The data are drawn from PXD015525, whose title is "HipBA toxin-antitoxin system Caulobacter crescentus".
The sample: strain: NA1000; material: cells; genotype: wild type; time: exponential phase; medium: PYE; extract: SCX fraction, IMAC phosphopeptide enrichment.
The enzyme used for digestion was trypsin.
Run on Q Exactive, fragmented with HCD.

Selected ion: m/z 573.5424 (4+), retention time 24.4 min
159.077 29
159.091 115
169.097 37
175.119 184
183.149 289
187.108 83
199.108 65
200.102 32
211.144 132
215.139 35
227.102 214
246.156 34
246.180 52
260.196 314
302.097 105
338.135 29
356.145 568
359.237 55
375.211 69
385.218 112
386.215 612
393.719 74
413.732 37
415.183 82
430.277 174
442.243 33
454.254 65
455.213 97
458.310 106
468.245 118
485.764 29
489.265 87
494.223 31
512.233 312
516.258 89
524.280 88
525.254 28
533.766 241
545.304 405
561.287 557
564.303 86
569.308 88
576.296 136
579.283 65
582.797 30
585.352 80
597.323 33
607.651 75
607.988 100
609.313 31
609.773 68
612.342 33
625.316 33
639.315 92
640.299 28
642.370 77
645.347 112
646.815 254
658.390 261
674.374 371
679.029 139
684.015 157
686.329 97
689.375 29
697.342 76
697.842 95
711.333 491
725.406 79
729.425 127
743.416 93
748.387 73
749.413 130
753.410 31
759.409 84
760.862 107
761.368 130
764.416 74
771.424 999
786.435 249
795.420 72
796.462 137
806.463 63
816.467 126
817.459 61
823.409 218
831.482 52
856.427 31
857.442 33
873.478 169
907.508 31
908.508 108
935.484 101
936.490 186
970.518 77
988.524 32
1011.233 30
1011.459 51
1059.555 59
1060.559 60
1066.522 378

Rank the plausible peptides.
1. KQQQVHWMPEEVPLGEDLK 99%

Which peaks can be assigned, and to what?
W immonium (159.09) | y2 (260.20) | GED internal (302.10) | PEE-18 internal (338.14) | PEE internal (356.15) | b3 (385.22) | y7^2 (386.22) | WMP internal (415.18) | PEEV internal (455.21) | b7^2 (468.25) | PLGED internal (512.23) | b8-17^2 (525.25) | b8^2 (533.77) | y5 (561.29) | b5 (612.34) | PLGEDL internal (625.32) | b10^2 (646.82) | y6 (674.37) | b11^2 (711.33) | b6 (749.41) | y7-18 (753.41) | b12^2 (760.86) | b12^2 iso1 (761.37) | y7 (771.42) | b7 (935.48) | b8 (1066.52)
Another precursor seems to contribute: LRFPAGTTGSAIDALAR, charge 3, m/z 572.99; its peaks: y1 (175.12) | y2 (246.16) | y3 (359.24) | y4 (430.28) | y5 (545.30) | b5 (585.35) | b6 (642.37) | y6 (658.39) | y7 (729.43) | b7 (743.42) | y9 (873.48) | b10 (988.52) | b11 (1059.56)